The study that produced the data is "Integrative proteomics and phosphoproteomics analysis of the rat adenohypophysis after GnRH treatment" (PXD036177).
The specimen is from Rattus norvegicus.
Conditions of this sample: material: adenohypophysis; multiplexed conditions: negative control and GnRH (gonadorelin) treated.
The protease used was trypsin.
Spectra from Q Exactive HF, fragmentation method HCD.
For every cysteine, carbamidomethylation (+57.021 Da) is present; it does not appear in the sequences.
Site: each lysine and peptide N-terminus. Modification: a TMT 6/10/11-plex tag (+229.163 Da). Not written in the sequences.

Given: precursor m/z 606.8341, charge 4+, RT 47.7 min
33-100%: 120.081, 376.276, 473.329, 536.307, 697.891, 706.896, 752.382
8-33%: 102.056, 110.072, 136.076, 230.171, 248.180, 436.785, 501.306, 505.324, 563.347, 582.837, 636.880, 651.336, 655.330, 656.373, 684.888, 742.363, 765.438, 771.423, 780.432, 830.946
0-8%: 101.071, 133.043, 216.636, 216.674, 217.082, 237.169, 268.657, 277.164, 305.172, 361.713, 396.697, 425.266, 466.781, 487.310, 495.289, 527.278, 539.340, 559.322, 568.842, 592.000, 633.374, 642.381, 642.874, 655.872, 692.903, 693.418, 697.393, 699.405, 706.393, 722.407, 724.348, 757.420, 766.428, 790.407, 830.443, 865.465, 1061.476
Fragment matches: y1 +K = 376.276, y2 +C = 536.307, y2^2+ = 268.657, y3 +D = 651.336, y4 +T = 752.382, y5 +I = 865.465, b4^2+ = 436.785, b5^2+ +E = 501.306, b6^2+ +Y = 582.837, b7^2+ +F = 656.373, b8^2+ +T = 706.896, b9^2+ +F = 780.432, b8-H2O^2+ = 697.891, b9-H2O^2+ = 771.423, internal-TD = 217.082, imm E = 102.056, imm F = 120.081, imm C(cam) = 133.043, imm Y = 136.076, cleaved tag = 230.171
Best match: KIGDEYFTFITDCK
Certainty: 99%
Formula: C103[13C]12H177N20[15N]3O31S
Calculated monoisotopic mass: 2423.3015 Da
Precursor error: +2.4 ppm
Matched intensity: 63%
Backbone bonds with an ion: 10 of 13
Protein match: T-complex protein 1 subunit gamma (Cct3, Q6P502)
Neutral mass: 2423.307 Da
Residues the ladder does not order: K1-D4